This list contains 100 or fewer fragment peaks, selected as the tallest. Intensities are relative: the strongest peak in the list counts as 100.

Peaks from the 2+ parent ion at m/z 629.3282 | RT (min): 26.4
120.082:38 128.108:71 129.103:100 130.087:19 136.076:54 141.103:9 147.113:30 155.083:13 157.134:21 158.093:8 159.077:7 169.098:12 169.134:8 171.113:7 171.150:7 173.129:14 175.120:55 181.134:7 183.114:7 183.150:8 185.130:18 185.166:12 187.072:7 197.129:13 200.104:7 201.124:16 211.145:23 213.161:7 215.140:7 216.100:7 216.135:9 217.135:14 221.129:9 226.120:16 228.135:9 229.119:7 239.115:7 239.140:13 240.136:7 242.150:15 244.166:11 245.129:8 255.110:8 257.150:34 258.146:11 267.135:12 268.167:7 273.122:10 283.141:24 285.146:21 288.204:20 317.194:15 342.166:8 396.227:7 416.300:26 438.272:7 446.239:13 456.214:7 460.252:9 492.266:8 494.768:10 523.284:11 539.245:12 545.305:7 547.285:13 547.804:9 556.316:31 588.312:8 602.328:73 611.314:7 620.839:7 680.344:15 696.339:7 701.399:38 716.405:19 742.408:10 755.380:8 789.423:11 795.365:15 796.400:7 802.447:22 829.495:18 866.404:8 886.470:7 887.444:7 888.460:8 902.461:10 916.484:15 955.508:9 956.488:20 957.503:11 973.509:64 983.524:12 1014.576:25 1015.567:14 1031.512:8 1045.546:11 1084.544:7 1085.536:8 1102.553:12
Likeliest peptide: [+42.0106]-LEGNTVGVEAAR
ID confidence: 80%
Observed mass: 1256.642 Da
Interpreted peaks:
ion	m/z
a1	128.108
y1-17	158.093
y1	175.120
internal TVG-18	240.136
internal GNT-18	255.110
a2	257.150
internal TVG	258.146
b2-18	267.135
internal GNT	273.122
b2	285.146
y3	317.194
b3	342.166
y4	446.239
b4	456.214
b5-18	539.245
y5	545.305
y6	602.328
y7	701.399
y8	802.447
y9	916.484
y10-18	955.508
y10-17	956.488
y10	973.509
y11-18	1084.544
y11-17	1085.536
y11	1102.553

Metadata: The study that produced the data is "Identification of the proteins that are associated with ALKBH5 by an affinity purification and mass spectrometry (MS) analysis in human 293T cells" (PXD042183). The sample was prepared from Homo sapiens. Nuclear extracts of HA-ALKBH5 293T cells immunoprecipitated with anti-HA antibody and protein A/G beads, run briefly into SDS gel, single gel slice excised, digested, analysed on Q Exactive. Sample conditions: strain: HEK293T; material: nuclear extract; genotype: overexpression of HA-tagged ALKBH5; treatment: anti-HA affinity purification (bait HA-ALKBH5); medium: DMEM with 10% fetal bovine serum; extract: anti-HA immunoprecipitate, in-gel. The protein sample was treated with trypsin for digestion. Fragmentation by HCD; spectra measured on Q Exactive.